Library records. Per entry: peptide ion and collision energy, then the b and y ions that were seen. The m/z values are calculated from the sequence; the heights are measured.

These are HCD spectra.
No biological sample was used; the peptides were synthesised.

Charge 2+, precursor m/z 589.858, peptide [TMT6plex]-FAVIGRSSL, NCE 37
132.102 12 y1
219.134 31 y2
306.166 6 y3
377.239 50 b1
437.279 62 b6(2+)
448.276 50 b2
480.795 12 b7(2+)
519.289 12 y5
524.311 31 b8(2+)
547.344 100 b3
632.373 19 y6
660.428 44 b4
717.450 19 b5
731.441 19 y7
802.478 38 y8

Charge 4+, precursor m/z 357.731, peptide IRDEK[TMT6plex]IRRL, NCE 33
257.635 8 b4(2+)
270.192 16 b2
279.198 5 y4(2+)
288.203 16 y2
305.554 31 y5(3+)
348.568 100 y6(3+)
380.907 16 b7(3+)
385.219 58 b3
386.910 66 y7(3+)
436.264 58 b5(2+)
438.944 14 y8(3+)
492.806 10 b6(2+)
514.262 17 b4
579.861 5 y7(2+)

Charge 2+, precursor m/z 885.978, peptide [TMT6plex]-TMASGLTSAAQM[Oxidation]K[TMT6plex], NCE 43
331.218 100 b1
376.276 64 y1
462.258 60 b2
523.311 2 y2
533.295 50 b3
576.318 2 y9(2+)
620.328 40 b4
677.349 52 b5
790.433 34 b6
891.481 18 b7
978.513 15 b8
1049.550 15 b9
1120.587 13 b10
1248.646 4 b11

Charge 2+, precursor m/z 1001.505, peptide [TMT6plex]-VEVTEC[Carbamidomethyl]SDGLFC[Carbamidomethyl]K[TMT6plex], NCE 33
329.239 48 b1
376.276 49 y1
458.281 100 b2
536.306 45 y2
557.350 44 b3
658.397 28 b4
683.375 45 y3
787.440 26 b5
853.480 100 y5
947.471 17 b6
968.507 16 y6
1055.539 20 y7
1149.530 63 b8
1206.551 20 b9
1215.570 29 y8
1319.635 20 b10
1445.660 26 y10
1466.703 6 b11
1544.729 10 y11
1673.771 20 y12

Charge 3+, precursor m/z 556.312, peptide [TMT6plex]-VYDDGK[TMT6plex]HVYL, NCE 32
295.165 11 y2
329.239 3 b1
473.290 6 y6(2+)
492.302 2 b2
530.803 8 y7(2+)
531.293 5 y4
568.821 100 b6(2+)
607.329 21 b3
637.351 81 b7(2+)
686.885 13 b8(2+)
722.356 15 b4

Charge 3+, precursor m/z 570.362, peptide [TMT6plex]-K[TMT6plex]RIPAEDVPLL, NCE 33
132.102 13 y1
245.186 5 y2
342.239 20 y3
577.377 2 b6(2+)
634.890 100 b7(2+)
684.424 75 b8(2+)
732.951 5 b9(2+)
789.493 9 b10(2+)

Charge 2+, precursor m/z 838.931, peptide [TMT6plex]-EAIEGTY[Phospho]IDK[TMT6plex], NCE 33
359.213 39 b1
376.276 100 y1
430.250 44 b2
491.303 14 y2
543.334 41 b3
604.387 7 y3
672.377 39 b4
729.398 7 b5
830.446 58 b6
847.416 5 y4
948.464 3 y5
1005.486 20 y6
1073.475 4 b7
1134.528 7 y7
1186.559 3 b8
1247.612 6 y8
1301.586 19 b9
1318.649 8 y9

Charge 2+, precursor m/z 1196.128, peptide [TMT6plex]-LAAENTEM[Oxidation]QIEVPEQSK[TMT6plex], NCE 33
343.254 13 b1
376.276 10 y1
414.291 14 b2
463.308 11 y2
485.328 10 b3
591.366 11 y3
614.371 15 b4
720.409 2 y4
728.414 10 b5
817.462 100 y5
829.462 7 b6
916.530 17 y6
958.504 13 b7
1045.573 12 y7
1105.540 3 b8
1158.657 6 y8
1233.598 4 b9
1286.715 3 y9
1346.682 3 b10
1433.751 1 y10
1475.725 6 b11
1574.793 5 b12

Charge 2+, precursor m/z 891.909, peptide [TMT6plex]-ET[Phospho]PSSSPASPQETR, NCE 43
175.119 47 y1
276.167 86 y2
359.213 100 b1
405.209 8 y3
540.227 8 b2
630.321 38 y5
717.353 14 y6
788.390 5 y7
885.442 40 y8
972.474 17 y9
1059.506 11 y10
1146.539 7 y11
1243.591 80 y12

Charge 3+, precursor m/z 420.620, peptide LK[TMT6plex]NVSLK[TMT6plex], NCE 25
236.178 2 b2(2+)
245.184 1 y2(2+)
288.700 1 y3(2+)
293.200 24 b3(2+)
342.734 3 b4(2+)
376.276 36 y1
471.349 31 b2
489.360 29 y2
573.884 3 y6(2+)
576.392 100 y3
585.392 42 b3
675.460 2 y4
684.461 1 b4
771.493 1 b5
789.503 1 y5

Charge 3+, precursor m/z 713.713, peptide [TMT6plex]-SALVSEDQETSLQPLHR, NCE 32
175.119 17 y1
261.661 5 y4(2+)
312.178 15 y2
382.232 2 y6(2+)
388.239 8 b2
425.262 4 y3
425.748 4 y7(2+)
476.272 7 y8(2+)
501.323 38 b3
522.315 100 y4
540.793 2 y9(2+)
600.392 86 b4
604.823 2 y10(2+)
650.373 32 y5
662.336 3 y11(2+)
687.424 26 b5
763.457 18 y6
816.466 24 b6
850.489 27 y7
931.493 27 b7
951.537 31 y8
1059.552 9 b8
1080.580 13 y9
1188.595 6 b9
1208.638 2 y10
1289.642 2 b10
1323.665 1 y11
1376.674 2 b11

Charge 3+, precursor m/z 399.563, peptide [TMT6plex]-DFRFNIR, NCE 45
175.119 80 y1
288.203 16 y2
324.687 14 b3(2+)
345.197 100 b1
402.246 17 y3
426.746 10 y6(2+)
455.243 2 b5(2+)
492.266 15 b2
549.314 30 y4

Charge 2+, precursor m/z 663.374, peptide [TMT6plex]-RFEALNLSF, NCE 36
166.086 17 y1
253.118 17 y2
367.213 6 b4(2+)
386.271 3 b1
423.755 10 b5(2+)
480.777 100 b6(2+)
537.319 22 b7(2+)
580.835 15 b8(2+)
662.382 6 b3
733.419 10 b4
846.503 15 b5
960.546 68 b6
1073.630 7 b7
1160.662 3 b8

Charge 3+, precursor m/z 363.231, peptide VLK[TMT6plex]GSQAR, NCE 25
175.119 6 y1
213.160 7 b2
246.156 2 y2
285.712 2 b3(2+)
374.215 3 y3
438.267 100 y6(2+)
461.247 3 y4
494.809 36 y7(2+)
518.268 18 y5